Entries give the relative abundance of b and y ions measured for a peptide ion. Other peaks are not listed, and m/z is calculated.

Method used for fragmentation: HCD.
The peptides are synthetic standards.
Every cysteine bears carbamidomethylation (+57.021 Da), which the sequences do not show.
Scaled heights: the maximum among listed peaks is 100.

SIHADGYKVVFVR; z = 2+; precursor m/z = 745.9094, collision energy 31
pk 175.1190 7 "y1"
pk 201.1234 1 "b2"
pk 338.1823 25 "b3"
pk 409.2194 9 "b4"
pk 421.2558 3 "y3"
pk 520.3242 4 "y4"
pk 524.2463 9 "b5"
pk 577.3218 5 "y10^2+"
pk 581.2678 3 "b6"
pk 619.3926 4 "y5"
pk 645.8513 100 "y11^2+"
pk 702.3933 2 "y12^2+"
pk 744.3311 3 "b7"
pk 747.4875 7 "y6"
pk 872.4261 1 "b8"
pk 910.5509 4 "y7"
pk 967.5724 19 "y8"
pk 971.4945 1 "b9"
pk 1070.5629 1 "b10"
pk 1082.5994 27 "y9"
pk 1153.6365 36 "y10"
pk 1290.6953 5 "y11"
pk 1316.6997 1 "b12"

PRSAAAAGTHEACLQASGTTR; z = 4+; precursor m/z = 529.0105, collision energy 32
pk 175.1190 19 "y1"
pk 276.1666 6 "y2"
pk 277.6559 3 "b6^2+"
pk 377.2143 9 "y3"
pk 434.2358 38 "y4"
pk 444.2104 3 "y12^3+"
pk 460.7385 13 "b10^2+"
pk 483.2674 9 "b5"
pk 521.2678 65 "y5"
pk 525.2598 47 "b11^2+"
pk 554.3045 11 "b6"
pk 560.7783 73 "b12^2+"
pk 592.3049 77 "y6"
pk 597.2826 5 "y11^2+"
pk 640.7936 100 "b13^2+"
pk 697.3357 28 "b14^2+"
pk 720.3635 15 "y7"
pk 761.3650 11 "b15^2+"
pk 780.3652 9 "y15^2+"
pk 783.4108 6 "b9"
pk 796.8835 11 "b16^2+"

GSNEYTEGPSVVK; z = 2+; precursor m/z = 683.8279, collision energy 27
pk 145.0608 4 "b2"
pk 147.1128 13 "y1"
pk 246.1812 20 "y2"
pk 259.1037 10 "b3"
pk 345.2496 3 "y3"
pk 388.1463 25 "b4"
pk 432.2816 1 "y4"
pk 529.3344 14 "y5"
pk 551.2096 11 "b5"
pk 586.3559 57 "y6"
pk 611.8011 3 "y11^2+"
pk 652.2573 3 "b6"
pk 715.3985 36 "y7"
pk 781.2999 3 "b7"
pk 816.4462 100 "y8"
pk 838.3214 1 "b8"
pk 979.5095 80 "y9"
pk 1108.5521 18 "y10"
pk 1121.4746 1 "b11"
pk 1220.5430 2 "b12"
pk 1222.5950 3 "y11"

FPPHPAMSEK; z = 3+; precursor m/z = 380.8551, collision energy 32
pk 147.1128 23 "y1"
pk 245.1284 6 "b2"
pk 276.1554 6 "y2"
pk 331.6625 14 "y6^2+"
pk 363.1874 23 "y3"
pk 400.1920 21 "y7^2+"
pk 448.7184 7 "y8^2+"
pk 479.2401 3 "b4"
pk 494.2279 21 "y4"
pk 497.2448 7 "y9^2+"
pk 565.2650 22 "y5"
pk 662.3178 100 "y6"
pk 799.3767 5 "y7"
pk 865.4025 2 "b8"
pk 896.4294 5 "y8"

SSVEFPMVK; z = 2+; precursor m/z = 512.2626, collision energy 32
pk 147.1128 13 "y1"
pk 175.0713 37 "b2"
pk 237.6409 2 "y4^2+"
pk 246.1812 19 "y2"
pk 274.1397 6 "b3"
pk 311.1751 1 "y5^2+"
pk 377.2217 7 "y3"
pk 403.1823 5 "b4"
pk 425.2306 4 "y7^2+"
pk 474.2745 100 "y4"
pk 550.2507 1 "b5"
pk 621.3429 81 "y5"
pk 647.3035 1 "b6"
pk 750.3855 88 "y6"
pk 849.4539 42 "y7"
pk 936.4859 5 "y8"

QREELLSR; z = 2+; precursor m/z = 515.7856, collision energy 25
pk 175.1190 100 "y1"
pk 262.1510 17 "y2"
pk 285.1670 14 "b2"
pk 375.2350 10 "y3"
pk 451.7563 11 "y7^2+"
pk 488.3191 85 "y4"
pk 543.2521 53 "b4"
pk 617.3617 18 "y5"
pk 656.3362 22 "b5"
pk 746.4043 65 "y6"
pk 769.4203 41 "b6"
pk 856.4523 56 "b7"